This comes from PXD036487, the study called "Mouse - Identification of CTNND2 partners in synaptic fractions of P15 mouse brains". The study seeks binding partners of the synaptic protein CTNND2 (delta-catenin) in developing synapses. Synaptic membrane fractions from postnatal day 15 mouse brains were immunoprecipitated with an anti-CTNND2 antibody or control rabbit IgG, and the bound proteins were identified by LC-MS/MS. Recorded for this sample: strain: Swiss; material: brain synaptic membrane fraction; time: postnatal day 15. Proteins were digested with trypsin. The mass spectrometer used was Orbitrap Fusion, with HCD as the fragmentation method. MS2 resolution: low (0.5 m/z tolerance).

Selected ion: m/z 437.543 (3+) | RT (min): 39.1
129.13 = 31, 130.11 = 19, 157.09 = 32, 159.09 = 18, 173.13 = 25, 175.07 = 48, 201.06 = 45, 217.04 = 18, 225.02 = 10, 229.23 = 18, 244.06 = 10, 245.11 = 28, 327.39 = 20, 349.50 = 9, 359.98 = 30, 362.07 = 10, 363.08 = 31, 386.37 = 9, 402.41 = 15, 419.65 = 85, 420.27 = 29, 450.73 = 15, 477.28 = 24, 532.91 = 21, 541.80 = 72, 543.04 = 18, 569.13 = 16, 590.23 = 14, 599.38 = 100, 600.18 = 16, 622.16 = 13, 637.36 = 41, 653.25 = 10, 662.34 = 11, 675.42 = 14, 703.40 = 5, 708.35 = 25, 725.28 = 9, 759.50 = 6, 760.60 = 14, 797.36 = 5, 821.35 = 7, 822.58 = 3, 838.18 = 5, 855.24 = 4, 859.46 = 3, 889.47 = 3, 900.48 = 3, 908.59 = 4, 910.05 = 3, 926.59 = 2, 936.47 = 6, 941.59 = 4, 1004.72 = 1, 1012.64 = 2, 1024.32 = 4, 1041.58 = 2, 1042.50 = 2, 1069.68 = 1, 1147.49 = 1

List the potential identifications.
LDEDLAGYCRR
Conf.: very high

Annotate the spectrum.
157.09: y1-H2O, 175.07: y1, 201.06: a2, 229.23: b2, 363.08: y6^2, 419.65: y7^2, 477.28: y8^2, 532.91: y9-H2O^2, 541.80: y9^2, 569.13: b10^2, 590.23: y10-H2O^2, 599.38: y10^2, 708.35: y6-NH3, 725.28: y6, 821.35: y7-NH3, 859.46: b8-H2O, 936.47: y8-NH3

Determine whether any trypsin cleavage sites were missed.
1 in total, after R10.